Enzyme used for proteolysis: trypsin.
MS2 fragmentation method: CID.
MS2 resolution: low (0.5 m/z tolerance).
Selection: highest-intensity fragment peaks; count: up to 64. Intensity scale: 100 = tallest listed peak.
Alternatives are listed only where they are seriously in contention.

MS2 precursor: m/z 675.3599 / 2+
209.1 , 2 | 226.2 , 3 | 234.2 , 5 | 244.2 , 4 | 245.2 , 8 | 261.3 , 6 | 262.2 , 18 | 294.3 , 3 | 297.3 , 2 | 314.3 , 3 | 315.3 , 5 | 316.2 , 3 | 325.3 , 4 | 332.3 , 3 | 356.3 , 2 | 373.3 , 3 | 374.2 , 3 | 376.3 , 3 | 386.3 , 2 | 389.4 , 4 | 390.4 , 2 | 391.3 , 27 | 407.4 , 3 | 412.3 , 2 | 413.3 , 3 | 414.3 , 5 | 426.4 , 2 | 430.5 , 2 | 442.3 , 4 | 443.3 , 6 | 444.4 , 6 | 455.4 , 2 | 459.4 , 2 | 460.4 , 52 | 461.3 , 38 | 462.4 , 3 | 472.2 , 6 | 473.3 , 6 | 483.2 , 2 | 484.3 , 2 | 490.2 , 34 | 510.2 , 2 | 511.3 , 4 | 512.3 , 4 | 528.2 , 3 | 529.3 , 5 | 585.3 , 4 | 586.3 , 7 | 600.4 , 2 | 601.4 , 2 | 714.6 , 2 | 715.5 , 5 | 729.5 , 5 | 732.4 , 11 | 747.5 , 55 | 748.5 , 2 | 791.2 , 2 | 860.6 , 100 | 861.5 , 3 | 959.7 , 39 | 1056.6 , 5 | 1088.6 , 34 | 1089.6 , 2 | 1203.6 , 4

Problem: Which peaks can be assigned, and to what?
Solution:
y2 +FK: 294.3
y3 +L: 407.4
y6 +EPN: 747.5
y7 +I: 860.6
y8 +V: 959.7
y9 +E: 1088.6
b2 +NF: 262.2
b3 +E: 391.3
b4 +V: 490.2
b6 +IE: 732.4
b9 +PNL: 1056.6
b10 +F: 1203.6
y3-H2O: 389.4
y5-NH3: 601.4
y6-H2O: 729.5
b2-H2O: 244.2
b2-NH3: 245.2
b3-H2O: 373.3
b4-H2O: 472.2
b4-NH3: 473.3
b5-H2O: 585.3
b5-NH3: 586.3
b6-NH3: 715.5
a2: 234.2
y6 isotope: 748.5
y7 isotope: 861.5
y9 isotope: 1089.6

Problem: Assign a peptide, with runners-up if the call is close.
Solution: {"NFEVIEPNLFK": 0.99}

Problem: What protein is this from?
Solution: Acetyl-CoA carboxylase biotin carboxylase subunit (B9G79_00425, A0A1Z3N3U8, Bdellovibrio bacteriovorus), residues 446 to 456.